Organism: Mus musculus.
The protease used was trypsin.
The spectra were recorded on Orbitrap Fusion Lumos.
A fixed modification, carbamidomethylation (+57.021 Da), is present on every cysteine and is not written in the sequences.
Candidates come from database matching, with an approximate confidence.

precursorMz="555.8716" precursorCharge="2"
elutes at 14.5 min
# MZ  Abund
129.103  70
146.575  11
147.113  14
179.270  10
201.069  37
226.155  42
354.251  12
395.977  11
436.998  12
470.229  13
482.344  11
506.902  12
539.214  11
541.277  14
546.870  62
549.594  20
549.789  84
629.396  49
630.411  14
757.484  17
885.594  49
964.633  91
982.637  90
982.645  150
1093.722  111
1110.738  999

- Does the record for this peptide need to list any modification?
  No, none to report.

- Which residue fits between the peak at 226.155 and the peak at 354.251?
  The two peaks differ by 128.096; this matches lysine (K), residue mass 128.095.

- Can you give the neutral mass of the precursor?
  1109.729 Da, where the mass equals 2 times (m/z − 1.00728).

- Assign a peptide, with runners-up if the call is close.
    KPKKPAVSKK | 0.99

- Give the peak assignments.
  129.103: y1-H2O, 147.113: y1, 226.155: b2, 354.251: b3, 482.344: b4, 546.870: prec-H2O^2+, 629.396: y6, 757.484: y7, 885.594: y8, 964.633: b9, 982.637: y9, 1110.738: prec